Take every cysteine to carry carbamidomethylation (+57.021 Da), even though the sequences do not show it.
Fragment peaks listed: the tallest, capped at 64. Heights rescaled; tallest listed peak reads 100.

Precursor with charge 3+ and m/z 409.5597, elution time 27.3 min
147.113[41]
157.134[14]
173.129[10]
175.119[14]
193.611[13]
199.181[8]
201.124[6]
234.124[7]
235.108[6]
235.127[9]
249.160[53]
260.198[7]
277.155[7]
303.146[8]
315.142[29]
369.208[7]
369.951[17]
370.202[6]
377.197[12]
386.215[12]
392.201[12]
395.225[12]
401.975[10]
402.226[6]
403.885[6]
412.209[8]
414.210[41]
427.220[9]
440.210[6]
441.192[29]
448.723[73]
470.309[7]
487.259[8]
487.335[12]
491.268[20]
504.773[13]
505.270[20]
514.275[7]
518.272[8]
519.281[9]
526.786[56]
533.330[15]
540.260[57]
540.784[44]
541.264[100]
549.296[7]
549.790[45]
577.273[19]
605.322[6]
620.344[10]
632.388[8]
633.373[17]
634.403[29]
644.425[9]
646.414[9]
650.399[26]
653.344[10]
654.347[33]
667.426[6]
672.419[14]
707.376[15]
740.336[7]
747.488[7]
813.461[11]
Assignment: [Carbamyl]-RDVYYRLAK
Certainty: 80%
Also possible: none
Peak labels:
b6++ 448.723
b8++ 540.784
y1 147.113
b3 414.210
b2 315.142
y5 650.399
b7++ 505.270
b4 577.273
y5-NH3 633.373
a3 386.215
y4 487.335
y6 813.461
y4-NH3 470.309
b5 740.336
y2-NH3 201.124
b6-NH3++ 440.210
precursor-NH3+++ 403.885

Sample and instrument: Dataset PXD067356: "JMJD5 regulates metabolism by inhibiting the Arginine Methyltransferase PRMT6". The study covers Homo sapiens and Mus musculus. Protein cleavage by trypsin. MS2 spectra: HCD, acquired on Orbitrap Fusion Lumos.